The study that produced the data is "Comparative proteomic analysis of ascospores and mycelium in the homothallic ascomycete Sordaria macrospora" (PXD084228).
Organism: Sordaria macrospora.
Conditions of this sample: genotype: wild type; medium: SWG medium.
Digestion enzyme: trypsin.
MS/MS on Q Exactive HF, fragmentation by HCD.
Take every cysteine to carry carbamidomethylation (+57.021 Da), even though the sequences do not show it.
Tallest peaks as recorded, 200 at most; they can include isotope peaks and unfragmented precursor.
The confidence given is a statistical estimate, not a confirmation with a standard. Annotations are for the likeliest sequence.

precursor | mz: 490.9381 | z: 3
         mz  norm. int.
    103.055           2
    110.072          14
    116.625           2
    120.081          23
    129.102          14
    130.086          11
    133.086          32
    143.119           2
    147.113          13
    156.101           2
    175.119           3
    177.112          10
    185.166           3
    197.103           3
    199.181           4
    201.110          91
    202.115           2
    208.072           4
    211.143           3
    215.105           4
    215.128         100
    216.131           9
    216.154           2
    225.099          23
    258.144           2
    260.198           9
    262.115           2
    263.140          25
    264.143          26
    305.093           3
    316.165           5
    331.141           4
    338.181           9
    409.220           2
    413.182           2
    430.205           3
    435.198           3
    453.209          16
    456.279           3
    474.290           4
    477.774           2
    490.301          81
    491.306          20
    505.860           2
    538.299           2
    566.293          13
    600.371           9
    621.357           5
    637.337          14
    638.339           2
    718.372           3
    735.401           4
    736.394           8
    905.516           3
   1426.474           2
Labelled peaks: y1 147.113 | y2 260.198 | y4 474.290 | y5 621.357 | y6 735.401 | y8 905.516 | b4 453.209 | b5 566.293 | b6 637.337 | b7 736.394 | y1-H2O 129.102 | y1-NH3 130.086 | y4-H2O 456.279 | y6-NH3 718.372 | y7-NH3^2 409.220 | b4-H2O 435.198 | a5 538.299 | internal LSH 338.181 | imm H 110.072 | imm F 120.081 | b6 M+1 638.339
Peptide: DLSHIAVNFS[Formyl]VIK 0.90
Share of listed intensity explained: 26%; Taxon: Sordaria macrospora; Neutral mass: 1469.792 Da; Residues whose order the peaks leave open: D1-H4, S10-V11